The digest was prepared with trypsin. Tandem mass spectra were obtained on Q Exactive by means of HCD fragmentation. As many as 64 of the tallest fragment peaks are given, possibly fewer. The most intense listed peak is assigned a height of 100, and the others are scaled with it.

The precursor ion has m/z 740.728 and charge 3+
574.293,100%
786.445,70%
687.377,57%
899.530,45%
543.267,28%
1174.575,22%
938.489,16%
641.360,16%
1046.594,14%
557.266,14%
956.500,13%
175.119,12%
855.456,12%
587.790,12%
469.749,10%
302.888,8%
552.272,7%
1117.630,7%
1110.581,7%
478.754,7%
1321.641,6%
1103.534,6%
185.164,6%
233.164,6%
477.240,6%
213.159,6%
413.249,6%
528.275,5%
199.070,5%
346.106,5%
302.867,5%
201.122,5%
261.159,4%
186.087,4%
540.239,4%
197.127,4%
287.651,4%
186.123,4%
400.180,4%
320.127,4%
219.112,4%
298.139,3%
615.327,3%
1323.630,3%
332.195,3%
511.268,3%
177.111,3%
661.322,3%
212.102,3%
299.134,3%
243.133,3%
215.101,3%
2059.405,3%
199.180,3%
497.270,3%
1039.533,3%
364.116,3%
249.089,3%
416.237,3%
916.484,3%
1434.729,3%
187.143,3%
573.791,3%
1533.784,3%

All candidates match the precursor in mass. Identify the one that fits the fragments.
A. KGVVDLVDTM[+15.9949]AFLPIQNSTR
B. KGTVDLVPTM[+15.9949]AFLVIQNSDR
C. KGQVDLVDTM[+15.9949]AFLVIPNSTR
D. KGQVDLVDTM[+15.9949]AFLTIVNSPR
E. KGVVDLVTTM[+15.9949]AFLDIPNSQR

C fits best. Compare the matched b and y ions: 3 for A, 2 for B, 24 for C, 19 for D and 2 for E.

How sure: 0.99
Fragment assignments: y5 = 574.293; y7 = 786.445; y6 = 687.377; y8 = 899.530; b10-H2O++ = 543.267; b11 = 1174.575; b9-H2O = 938.489; b6 = 641.360; y9 = 1046.594; y5-NH3 = 557.266; b9 = 956.500; y1 = 175.119; b8 = 855.456; b11++ = 587.790; b9-H2O++ = 469.749; b10++ = 552.272; y10 = 1117.630; p++ = 1110.581; b9++ = 478.754; b12 = 1321.641; b10 = 1103.534; internal-LV-CO = 185.164; internal-FL-CO = 233.164; y4 = 477.240; internal-LV = 213.159; b4 = 413.249; b5 = 528.275; internal-DTM[+15.9949]-H2O = 346.106; internal-FL = 261.159; internal-GQ = 186.087; y5++ = 287.651; b2 = 186.123; internal-GQVD = 400.180; internal-TM[+15.9949]A = 320.127; internal-AF = 219.112; internal-AFL = 332.195; b12++ = 661.322; internal-PN = 212.102; internal-PNS = 299.134; internal-VD = 215.101; b10-CH4SO = 1039.533; internal-DTM[+15.9949] = 364.116; internal-TM[+15.9949] = 249.089; b13 = 1434.729; b14 = 1533.784